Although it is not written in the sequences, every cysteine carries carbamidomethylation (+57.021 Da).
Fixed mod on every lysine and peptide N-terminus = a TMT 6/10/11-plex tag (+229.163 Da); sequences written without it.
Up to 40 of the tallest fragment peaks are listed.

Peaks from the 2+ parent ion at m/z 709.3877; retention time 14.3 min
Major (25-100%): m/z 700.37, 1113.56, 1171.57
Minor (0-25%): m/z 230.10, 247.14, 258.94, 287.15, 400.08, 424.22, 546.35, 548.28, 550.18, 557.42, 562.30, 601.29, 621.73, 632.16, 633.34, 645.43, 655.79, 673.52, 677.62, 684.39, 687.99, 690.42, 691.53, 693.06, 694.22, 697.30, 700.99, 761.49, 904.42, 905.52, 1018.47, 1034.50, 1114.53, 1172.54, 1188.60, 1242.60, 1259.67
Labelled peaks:
| m/z | ion |
|---|---|
| 287.15 | b1 |
| 546.35 | y3 |
| 557.42 | y10-H2O^2 |
| 673.52 | y5-NH3 |
| 690.42 | y5 |
| 700.37 | prec-H2O^2 |
| 905.52 | y8 |
| 1018.47 | y9 |
| 1113.56 | y10-H2O |
Top hit: GP(ox)P(ox)GSAGSP(ox)GK (prob. 0.70); else something unlisted (prob. 0.30)
Precursor neutral mass: 1416.761 Da

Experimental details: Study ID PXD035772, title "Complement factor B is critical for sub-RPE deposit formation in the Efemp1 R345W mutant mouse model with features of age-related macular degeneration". Sample: Mus musculus. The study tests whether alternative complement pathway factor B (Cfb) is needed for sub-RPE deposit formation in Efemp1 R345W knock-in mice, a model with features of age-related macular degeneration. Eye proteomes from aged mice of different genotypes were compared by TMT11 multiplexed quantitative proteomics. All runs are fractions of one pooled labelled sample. The proteins had been digested by trypsin. Instrument used: Orbitrap Fusion Lumos. Fragmentation used: CID. Fragments were measured at unit resolution, so match them within 0.5 m/z.